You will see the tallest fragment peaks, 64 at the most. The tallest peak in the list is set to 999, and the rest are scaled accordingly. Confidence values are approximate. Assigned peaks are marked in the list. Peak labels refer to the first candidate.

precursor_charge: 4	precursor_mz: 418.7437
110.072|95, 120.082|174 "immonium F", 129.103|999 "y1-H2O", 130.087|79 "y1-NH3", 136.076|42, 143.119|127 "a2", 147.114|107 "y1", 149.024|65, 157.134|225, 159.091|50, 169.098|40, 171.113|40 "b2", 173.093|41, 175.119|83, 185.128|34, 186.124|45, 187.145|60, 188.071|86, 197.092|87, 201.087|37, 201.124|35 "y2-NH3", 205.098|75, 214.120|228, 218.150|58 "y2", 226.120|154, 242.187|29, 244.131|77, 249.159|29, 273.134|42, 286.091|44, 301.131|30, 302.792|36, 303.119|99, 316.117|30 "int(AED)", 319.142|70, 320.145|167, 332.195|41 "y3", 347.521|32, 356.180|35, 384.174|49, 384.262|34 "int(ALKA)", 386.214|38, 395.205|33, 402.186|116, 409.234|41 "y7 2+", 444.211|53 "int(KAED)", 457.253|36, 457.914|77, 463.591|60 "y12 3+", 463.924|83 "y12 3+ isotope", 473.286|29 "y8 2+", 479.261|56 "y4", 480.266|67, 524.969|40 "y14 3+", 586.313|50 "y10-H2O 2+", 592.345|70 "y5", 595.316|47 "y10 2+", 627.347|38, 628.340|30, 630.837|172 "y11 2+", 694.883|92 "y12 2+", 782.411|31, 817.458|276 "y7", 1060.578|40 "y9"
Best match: VALKAEDKPQLFNAK - 99%
Elemental formula: C76H126N20O22; Monoisotopic mass: 1670.9356 Da; Intensity explained: 52%; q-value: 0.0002; Protein: Family with sequence similarity 171, member B (Fam171b, D3ZTG3); Location: 413-427; Protein's organism: Rattus norvegicus; Observed mass: 1670.946 Da

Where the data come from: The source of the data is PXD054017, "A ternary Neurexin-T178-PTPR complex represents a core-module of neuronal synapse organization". The study's record names Mus musculus and Rattus norvegicus. Peptides were produced with trypsin as the protease. Precursor fragmentation: HCD.